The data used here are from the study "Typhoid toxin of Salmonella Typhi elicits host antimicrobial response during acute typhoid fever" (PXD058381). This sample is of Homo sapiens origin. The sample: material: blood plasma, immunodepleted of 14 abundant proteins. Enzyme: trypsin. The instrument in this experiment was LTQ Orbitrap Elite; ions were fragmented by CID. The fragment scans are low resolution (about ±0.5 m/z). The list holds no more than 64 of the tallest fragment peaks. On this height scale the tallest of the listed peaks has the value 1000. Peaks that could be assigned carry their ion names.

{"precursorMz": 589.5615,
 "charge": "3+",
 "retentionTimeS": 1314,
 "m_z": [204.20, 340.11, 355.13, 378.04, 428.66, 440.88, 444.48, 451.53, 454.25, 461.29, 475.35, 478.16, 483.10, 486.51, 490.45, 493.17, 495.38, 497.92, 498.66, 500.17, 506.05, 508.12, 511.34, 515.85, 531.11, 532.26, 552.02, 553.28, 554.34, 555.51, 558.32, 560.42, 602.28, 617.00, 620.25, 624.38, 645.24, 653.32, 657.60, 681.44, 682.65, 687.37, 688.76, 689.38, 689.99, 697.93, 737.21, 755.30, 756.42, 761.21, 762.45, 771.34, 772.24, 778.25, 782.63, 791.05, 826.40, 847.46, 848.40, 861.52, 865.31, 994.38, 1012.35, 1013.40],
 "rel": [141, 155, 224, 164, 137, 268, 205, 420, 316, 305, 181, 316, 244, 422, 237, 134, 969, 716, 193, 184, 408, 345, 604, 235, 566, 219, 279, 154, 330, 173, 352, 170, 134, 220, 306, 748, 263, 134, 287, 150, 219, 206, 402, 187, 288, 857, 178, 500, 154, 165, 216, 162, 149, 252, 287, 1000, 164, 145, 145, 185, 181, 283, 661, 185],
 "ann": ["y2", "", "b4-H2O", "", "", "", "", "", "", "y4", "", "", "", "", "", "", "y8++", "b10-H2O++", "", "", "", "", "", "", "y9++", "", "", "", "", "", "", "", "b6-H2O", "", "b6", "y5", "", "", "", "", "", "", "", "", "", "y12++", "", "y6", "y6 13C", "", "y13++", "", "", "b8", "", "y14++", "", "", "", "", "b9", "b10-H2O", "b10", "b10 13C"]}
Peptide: ADGESC[Carbamidomethyl]SASM[Oxidation]MYQEGK, 90%; alternatively ADGESC[Carbamidomethyl]SASMM[Oxidation]YQEGK, 10%
Modifications: carbamidomethylation on C6 and oxidation on M10
Calculated monoisotopic mass: 1765.6593 Da
Precursor error: +1.9 ppm
Bond coverage: 11 of 15
Source protein: Antithrombin-III (SERPINC1, P01008)
Organism: Homo sapiens
Observed mass: 1765.663 Da
Residues the ladder does not order: A1-D2, S5-C6, Q13-E14, G15-K16